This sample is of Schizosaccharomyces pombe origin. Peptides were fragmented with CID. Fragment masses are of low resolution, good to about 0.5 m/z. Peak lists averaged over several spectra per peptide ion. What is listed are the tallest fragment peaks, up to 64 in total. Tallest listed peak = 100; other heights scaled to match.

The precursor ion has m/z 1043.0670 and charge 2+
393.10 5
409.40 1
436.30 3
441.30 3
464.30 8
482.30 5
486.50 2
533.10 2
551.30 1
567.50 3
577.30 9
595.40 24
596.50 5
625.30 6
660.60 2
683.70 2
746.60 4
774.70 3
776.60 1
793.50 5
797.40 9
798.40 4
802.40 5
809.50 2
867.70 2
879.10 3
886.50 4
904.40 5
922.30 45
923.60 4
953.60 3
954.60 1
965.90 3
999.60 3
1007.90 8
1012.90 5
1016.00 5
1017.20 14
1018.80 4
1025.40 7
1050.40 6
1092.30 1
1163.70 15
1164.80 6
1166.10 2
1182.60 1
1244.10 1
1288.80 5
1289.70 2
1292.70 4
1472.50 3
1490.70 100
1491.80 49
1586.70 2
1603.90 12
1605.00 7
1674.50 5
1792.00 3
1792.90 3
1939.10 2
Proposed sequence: ELPAALPTEIPGVGDLAFFK (prob. 99%)
Modified residues: none | Elemental formula: C99H153N21O28 | Calculated mass: 2084.1194 Da | Matched intensity: 76% | Bonds covered: 10 of 19 | Protein's organism: Schizosaccharomyces pombe | Order not shown by the fragments: E1-L2, P3-A5, P7-T8, I10-P11, G12-V13, G14-D15, L16-A17, F19-K20
What each peak is: 441.30 (y3), 625.30 (y5), 797.40 (y7), 953.60 (y9), 1163.70 (y11), 1292.70 (y12), 1490.70 (y14), 1603.90 (y15), 802.40 (y15++), 922.30 (y18++), 482.30 (b5), 595.40 (b6), 793.50 (b8), 1288.80 (b13), 1792.00 (b18), 393.10 (b4-H2O), 464.30 (b5-H2O), 577.30 (b6-H2O), 904.40 (b9-H2O), 567.50 (a6), 596.50 (b6 iso1), 798.40 (y7 iso1), 954.60 (y9 iso1), 1164.80 (y11 iso1), 1289.70 (b13 iso1), 1491.80 (y14 iso1), 1605.00 (y15 iso1), 1792.90 (b18 iso1)